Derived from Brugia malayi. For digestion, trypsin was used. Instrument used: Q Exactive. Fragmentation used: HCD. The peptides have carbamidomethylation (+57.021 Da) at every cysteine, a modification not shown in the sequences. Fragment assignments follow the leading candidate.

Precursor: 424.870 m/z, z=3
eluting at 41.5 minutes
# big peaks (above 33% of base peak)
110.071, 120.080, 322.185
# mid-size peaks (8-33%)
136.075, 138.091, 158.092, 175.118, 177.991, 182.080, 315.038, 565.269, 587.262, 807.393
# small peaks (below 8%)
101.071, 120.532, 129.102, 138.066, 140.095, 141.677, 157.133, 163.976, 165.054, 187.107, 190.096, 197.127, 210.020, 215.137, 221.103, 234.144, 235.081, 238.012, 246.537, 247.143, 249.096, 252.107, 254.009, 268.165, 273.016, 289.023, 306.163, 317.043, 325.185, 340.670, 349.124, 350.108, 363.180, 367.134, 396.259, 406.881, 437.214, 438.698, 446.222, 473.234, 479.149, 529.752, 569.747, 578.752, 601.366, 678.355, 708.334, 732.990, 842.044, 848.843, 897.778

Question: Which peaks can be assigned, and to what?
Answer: 175.118: y1 +R, 322.185: y2 +F, 437.214: y3 +D, 565.269: y4 +Q, 678.355: y5 +I, 807.393: y6 +E, 529.752: y8^2 +NH, 587.262: y9^2 +D, 708.334: b6, 158.092: y1-NH3, 578.752: y9-NH3^2, 187.107: a2, 252.107: internal NH, 367.134: internal DNH, 101.071: immonium Q, 110.071: immonium H, 120.080: immonium F

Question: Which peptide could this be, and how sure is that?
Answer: VDNHEIQDFR, 99%

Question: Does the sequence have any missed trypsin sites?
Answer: It has none.